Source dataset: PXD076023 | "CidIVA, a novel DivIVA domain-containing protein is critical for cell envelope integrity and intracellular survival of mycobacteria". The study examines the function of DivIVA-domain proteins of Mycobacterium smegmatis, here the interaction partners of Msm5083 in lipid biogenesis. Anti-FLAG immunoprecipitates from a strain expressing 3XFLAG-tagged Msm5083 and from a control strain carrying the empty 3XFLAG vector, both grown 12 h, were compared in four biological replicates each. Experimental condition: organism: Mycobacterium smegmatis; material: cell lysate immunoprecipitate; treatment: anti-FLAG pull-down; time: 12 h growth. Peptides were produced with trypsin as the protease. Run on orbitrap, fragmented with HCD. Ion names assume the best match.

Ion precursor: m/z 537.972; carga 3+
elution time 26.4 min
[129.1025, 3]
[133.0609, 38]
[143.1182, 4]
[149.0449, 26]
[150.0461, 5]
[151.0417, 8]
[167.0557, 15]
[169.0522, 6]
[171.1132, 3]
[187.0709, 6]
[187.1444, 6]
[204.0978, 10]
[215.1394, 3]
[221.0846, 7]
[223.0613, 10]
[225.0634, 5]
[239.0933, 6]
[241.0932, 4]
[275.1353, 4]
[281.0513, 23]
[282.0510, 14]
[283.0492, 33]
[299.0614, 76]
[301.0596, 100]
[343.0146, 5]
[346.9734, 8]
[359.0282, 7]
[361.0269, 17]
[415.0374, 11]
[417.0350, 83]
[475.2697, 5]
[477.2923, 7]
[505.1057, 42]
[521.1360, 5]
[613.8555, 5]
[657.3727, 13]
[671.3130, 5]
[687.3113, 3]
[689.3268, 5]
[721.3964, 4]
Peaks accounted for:
477.2923 y8²⁺
613.8555 y11²⁺ +ATT
657.3727 y12²⁺ +S
721.3964 y13²⁺ +Q
171.1132 b2 +VA
143.1182 a2
Peptide: VAQSATTPVMVVRPR
Reliability: highly likely
Modifications: none; Chemical formula: C69H122N22O20S; Explained intensity: 6%; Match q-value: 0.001; Measured neutral mass: 1610.894 Da; Order not fixed by the main ion series: V1-A2, A5-T7, P8-R15